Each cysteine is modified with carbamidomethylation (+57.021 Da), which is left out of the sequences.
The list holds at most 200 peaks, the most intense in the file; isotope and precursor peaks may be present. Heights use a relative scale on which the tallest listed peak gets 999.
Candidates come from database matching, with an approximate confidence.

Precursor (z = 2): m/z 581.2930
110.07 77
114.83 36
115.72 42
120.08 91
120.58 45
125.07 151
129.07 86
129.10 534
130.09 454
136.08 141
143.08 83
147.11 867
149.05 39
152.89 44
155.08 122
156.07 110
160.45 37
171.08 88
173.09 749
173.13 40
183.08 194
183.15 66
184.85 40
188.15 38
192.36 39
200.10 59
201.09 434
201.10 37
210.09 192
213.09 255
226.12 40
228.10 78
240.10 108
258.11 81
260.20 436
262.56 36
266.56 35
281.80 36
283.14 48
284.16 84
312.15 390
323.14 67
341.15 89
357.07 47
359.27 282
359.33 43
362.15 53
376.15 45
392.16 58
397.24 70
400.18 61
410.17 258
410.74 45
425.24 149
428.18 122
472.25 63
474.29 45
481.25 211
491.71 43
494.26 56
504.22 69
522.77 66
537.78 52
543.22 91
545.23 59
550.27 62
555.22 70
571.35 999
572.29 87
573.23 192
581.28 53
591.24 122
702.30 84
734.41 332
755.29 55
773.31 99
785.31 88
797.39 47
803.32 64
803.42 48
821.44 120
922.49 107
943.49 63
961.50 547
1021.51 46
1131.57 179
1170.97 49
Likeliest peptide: QPDM[Oxidation]SLN[Deamidated]VIK
Chance of being right: 75%
Close rivals: QPDSM[Oxidation]LN[Deamidated]VIK, probability 20%
Precursor neutral mass: 1160.571 Da
What each peak is (first sequence):
* 147.11 = y1
* 129.10 = y1-18
* 130.09 = y1-17
* 260.20 = y2
* 359.27 = y3
* 821.44 = y7
* 341.15 = b3
* 785.31 = b7-18
* 572.29 = parent-18(2+)
* 323.14 = b3-18
* 803.32 = b7
* 474.29 = y4
* 226.12 = b2

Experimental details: The sample is from Homo sapiens. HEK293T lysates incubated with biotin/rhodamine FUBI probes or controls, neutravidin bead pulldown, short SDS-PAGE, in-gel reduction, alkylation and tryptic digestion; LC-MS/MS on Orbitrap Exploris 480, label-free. Recorded for this sample: strain: HEK293T; material: cell lysate pulldown; extract: neutravidin affinity pulldown. Digestion: trypsin. Instrument for these spectra: Orbitrap Exploris 480. Fragments with a clear isotope pattern were recalculated as singly charged ions.